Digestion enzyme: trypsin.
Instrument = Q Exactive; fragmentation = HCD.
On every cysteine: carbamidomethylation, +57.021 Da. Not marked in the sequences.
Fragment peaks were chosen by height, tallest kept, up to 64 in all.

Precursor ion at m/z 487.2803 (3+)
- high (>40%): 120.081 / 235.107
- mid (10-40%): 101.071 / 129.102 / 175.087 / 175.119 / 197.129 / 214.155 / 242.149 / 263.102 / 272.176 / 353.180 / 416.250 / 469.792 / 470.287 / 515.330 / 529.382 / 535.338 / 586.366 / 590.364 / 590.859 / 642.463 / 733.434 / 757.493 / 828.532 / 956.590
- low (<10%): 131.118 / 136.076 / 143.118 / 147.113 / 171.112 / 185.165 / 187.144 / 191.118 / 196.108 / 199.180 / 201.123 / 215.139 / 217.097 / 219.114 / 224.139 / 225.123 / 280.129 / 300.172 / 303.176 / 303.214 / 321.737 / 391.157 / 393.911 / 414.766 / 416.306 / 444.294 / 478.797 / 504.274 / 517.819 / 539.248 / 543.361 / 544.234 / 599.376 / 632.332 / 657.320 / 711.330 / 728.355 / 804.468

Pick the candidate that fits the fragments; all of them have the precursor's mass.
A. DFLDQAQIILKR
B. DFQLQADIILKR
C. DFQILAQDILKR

Choice B (DFQLQADIILKR). Matched b and y ion counts: 7 for A, 14 for B and 9 for C.

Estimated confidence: very high, 99%
Peak identities: 101.071 is imm Q | 120.081 is imm F | 175.119 is y1+ | 214.155 is int. QL-CO | 235.107 is a2+ | 242.149 is int. QL | 263.102 is b2+ | 303.214 is y2+ | 321.737 is y5++ | 391.157 is b3+ | 414.766 is y7++ | 469.792 is y8-H2O++ | 470.287 is y8-NH3++ | 478.797 is y8++ | 529.382 is y4+ | 535.338 is y9++ | 590.364 is y10-H2O++ | 590.859 is y10-NH3++ | 599.376 is y10++ | 642.463 is y5+ | 757.493 is y6+ | 828.532 is y7+ | 956.590 is y8+
Apparently also in the isolation window: NTQEALAFAVLQR (3+, m/z 487.60): 303.176 is y2+ | 515.330 is y4+ | 544.234 is b5+ | 586.366 is y5+ | 657.320 is b6+ | 728.355 is b7+ | 733.434 is y6+ | 804.468 is y7+